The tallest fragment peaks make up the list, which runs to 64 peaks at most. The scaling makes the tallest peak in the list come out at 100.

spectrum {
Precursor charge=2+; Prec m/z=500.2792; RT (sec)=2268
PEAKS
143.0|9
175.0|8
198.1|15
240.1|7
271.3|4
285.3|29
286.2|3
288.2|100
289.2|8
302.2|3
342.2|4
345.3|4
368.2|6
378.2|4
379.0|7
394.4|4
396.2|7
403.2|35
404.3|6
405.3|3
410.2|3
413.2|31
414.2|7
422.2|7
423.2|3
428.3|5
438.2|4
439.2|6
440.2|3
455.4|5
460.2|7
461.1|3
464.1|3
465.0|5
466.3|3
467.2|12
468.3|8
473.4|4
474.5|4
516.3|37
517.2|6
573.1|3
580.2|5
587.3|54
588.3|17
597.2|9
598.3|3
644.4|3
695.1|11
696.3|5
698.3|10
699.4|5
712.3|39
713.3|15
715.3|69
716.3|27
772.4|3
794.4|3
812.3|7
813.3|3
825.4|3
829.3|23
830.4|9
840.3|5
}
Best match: [+57.0215]-INQALDIR
Match probability: 80%
Other possibilities: none in contention
Observed mass: 998.544 Da
Assigned peaks: y(1) 175.0; y(2) 288.2; y(3) 403.2; y(4) 516.3; y(5) 587.3; y(6) 715.3; y(7) 829.3; b(3) 413.2; b(5) 597.2; b(6) 712.3; b(7) 825.4; y(6)-NH3 698.3; y(7)-NH3 812.3; b(3)-NH3 396.2; b(4)-NH3 467.2; b(5)-NH3 580.2; a(1) 143.0; y(5)-H2O 2+ or b(2) 285.3; y(3) 13C 404.3; b(3) 13C 414.2; y(4) 13C 517.2; y(5) 13C 588.3; b(5) 13C 598.3; y(6)-NH3 13C 699.4; b(6) 13C 713.3; y(6) 13C 716.3; y(7)-NH3 13C 813.3; y(7) 13C 830.4

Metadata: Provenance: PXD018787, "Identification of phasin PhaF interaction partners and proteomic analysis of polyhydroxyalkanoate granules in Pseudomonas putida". Biological source: Pseudomonas putida KT2440. The sample: strain: KT2440; material: PHA granules; medium: M63 nitrogen-limited minimal medium with 15 mM sodium octanoate; time: 24 hours; extract: glycerol gradient granule isolation. Proteins were digested with trypsin. Instrument: LTQ Orbitrap Velos; fragmentation: CID. MS2 resolution: low (0.5 m/z tolerance).